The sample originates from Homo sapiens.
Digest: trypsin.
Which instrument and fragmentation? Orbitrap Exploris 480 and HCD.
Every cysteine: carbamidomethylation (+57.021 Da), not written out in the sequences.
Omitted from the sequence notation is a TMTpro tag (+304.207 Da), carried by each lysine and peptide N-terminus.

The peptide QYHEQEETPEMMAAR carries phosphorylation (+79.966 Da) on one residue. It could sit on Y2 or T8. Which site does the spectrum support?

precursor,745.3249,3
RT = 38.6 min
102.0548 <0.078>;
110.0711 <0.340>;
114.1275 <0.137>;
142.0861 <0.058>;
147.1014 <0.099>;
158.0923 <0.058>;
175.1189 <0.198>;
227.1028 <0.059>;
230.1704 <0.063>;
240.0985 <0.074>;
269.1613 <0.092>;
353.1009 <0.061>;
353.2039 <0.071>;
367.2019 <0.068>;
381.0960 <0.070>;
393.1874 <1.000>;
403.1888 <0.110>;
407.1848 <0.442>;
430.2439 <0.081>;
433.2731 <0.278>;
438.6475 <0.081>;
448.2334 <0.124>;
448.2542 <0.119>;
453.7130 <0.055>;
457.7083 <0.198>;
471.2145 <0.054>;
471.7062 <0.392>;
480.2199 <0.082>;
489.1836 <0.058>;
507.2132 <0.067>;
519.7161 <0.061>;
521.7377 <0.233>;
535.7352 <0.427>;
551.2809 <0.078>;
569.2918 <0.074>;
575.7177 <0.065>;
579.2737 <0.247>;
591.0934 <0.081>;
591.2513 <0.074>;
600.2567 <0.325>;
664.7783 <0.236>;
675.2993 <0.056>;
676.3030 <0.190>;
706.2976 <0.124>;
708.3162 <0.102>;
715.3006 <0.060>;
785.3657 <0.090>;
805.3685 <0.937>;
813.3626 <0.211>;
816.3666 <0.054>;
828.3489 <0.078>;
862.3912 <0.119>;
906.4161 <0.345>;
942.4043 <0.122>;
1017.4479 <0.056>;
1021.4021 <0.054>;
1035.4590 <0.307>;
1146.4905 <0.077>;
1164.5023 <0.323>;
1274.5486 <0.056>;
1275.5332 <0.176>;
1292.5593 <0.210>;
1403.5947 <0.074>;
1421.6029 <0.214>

b3++ at 407.1848, b4++ at 471.7062 and b5++ at 535.7352: consistent with Y2, not with T8. The modified site is Y2, giving QY(+79.97)HEQEETPEMMAAR.

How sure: very strong
Peak identities:
ion	m/z
y1+	175.1189
y4+	448.2334
y5+	579.2737
y6+	708.3162
y7+	805.3685
y7++	403.1888
y8+	906.4161
y8++	453.7130
y9+	1035.4590
y10+	1164.5023
y11+	1292.5593
y12+	1421.6029
b1+	433.2731
b2+	676.3030
b3+	813.3626
b3++	407.1848
b4+	942.4043
b4++	471.7062
b5++	535.7352
b6++	600.2567
b7++	664.7783
b8++	715.3006
b10++	828.3489
y1-NH3+	158.0923
y9-H2O+	1017.4479
y10-H2O+	1146.4905
y11-H2O+	1274.5486
y11-NH3+	1275.5332
y12-H2O+	1403.5947
b6-H2O++	591.2513
b8-H2O++	706.2976
a3+	785.3657
internal PE	227.1028
internal Y(+79.97)H-CO	353.1009
internal Y(+79.97)H	381.0960
internal PEMM	489.1836
immonium E	102.0548
immonium H	110.0711